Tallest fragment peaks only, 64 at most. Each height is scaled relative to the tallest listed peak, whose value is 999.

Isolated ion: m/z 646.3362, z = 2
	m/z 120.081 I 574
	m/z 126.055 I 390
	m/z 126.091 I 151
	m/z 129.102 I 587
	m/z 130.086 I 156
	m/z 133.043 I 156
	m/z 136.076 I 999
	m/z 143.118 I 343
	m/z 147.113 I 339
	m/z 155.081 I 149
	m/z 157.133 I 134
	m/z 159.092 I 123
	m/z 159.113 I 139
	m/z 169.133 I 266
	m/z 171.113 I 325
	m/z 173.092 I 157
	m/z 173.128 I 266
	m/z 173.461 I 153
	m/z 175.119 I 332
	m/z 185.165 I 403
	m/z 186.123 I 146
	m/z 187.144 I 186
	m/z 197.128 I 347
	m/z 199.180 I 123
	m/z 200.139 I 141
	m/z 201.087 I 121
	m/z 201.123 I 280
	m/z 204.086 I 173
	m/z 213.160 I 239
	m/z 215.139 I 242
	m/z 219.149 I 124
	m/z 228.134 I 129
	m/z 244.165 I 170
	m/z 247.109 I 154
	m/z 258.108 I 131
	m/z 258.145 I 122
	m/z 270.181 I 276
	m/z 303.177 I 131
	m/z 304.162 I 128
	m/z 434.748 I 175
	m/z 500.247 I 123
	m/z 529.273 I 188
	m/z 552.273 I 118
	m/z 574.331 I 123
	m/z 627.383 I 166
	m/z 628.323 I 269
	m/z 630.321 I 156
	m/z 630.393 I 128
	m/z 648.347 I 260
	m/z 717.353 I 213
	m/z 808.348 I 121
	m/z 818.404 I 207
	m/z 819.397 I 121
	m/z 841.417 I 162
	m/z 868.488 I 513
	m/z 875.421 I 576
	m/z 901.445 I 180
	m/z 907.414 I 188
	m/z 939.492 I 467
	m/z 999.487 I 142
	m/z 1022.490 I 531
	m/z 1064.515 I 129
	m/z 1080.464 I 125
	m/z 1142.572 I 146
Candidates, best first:
1) GLVFGTSTPEQR (0.99)
Modifications: none | Molecular formula: C56H90N16O19 | Monoisotopic mass: 1290.6568 Da | Mass error: +0.8 ppm | Bond coverage: 9 of 11 | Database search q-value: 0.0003 | Precursor neutral mass: 1290.658 Da
Peak assignments: y8 (875.421), imm. F (120.081), y9 (1022.490), a2 (143.118), y1 (175.119), b2 (171.113), b3 (270.181), y6 (717.353), y7 (818.404), y4 (529.273), y5 (630.321), y2 (303.177), y10-18^2 (552.273)

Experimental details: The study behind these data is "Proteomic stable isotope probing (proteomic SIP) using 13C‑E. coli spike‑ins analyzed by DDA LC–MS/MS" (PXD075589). Benchmarking of proteomic stable isotope probing: peptides from E. coli grown with defined 13C enrichment (2%, 5%, 50%) were spiked into mouse fecal microbiome peptides at 10:1 or 100:1 ratios, in triplicate. The aim was to assess detection and atom% quantification of labeled peptides in a complex community background. The sample: organism: mouse gut microbiome with Escherichia coli spike-in; material: feces peptides spiked with E. coli peptides; treatment: 13C-labeled E. coli peptide spike-in; dose: 2 atom% 13C. Cleavage enzyme: trypsin. The instrument in this experiment was Orbitrap Fusion; ions were fragmented by HCD.